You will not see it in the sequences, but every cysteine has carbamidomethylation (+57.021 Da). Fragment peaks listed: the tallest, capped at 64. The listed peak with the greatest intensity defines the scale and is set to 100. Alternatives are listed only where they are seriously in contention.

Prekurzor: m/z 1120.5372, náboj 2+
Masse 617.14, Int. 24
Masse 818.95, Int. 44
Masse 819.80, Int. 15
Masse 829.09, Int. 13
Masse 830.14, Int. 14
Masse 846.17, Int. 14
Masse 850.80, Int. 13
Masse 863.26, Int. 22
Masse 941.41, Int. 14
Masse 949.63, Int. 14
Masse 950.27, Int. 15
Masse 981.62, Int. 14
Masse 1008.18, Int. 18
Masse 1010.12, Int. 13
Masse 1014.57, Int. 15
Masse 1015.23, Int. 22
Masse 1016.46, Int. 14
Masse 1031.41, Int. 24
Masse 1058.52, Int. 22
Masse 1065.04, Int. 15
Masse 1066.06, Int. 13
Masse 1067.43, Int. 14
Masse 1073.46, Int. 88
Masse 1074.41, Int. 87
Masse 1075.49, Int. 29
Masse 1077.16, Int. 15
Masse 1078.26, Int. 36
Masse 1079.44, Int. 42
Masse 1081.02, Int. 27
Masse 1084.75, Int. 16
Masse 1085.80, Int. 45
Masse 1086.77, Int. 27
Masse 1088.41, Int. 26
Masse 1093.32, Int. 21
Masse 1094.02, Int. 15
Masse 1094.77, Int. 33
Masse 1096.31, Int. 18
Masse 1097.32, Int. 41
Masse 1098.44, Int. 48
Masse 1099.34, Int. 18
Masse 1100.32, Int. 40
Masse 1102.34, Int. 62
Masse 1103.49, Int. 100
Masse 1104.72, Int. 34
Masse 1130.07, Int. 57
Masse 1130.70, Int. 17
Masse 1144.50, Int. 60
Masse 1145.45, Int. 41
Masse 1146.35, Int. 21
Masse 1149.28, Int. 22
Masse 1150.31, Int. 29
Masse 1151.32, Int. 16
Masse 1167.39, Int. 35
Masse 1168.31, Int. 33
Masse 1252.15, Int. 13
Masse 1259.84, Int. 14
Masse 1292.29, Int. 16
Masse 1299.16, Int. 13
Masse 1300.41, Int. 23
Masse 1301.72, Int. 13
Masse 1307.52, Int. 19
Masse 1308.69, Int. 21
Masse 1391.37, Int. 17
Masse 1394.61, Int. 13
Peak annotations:
  617.14 y5
  863.26 y7 +FV
  1073.46 y9 +PL
  1144.50 y10 +A
  1307.52 y11 +Y
  1394.61 y12 +S
  846.17 b8
  1096.31 b10 +SY
  1167.39 b11 +A
  1078.26 b10-H2O
  1150.31 b11-NH3
  1145.45 y10 iso1
  1151.32 b11-NH3 iso1
Putative peptide: NSDVVEMASYAPLFVNVNDR
Estimated confidence: 0.90
Formula: C97H150N26O33S
Calculated monoisotopic mass: 2239.0579 Da
Order taken from the database: N1-A8, P12-L13, F14-V15, N16-R20

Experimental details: enzyme=trypsin. Fragmented using CID. Fragment tolerance: 0.5 m/z.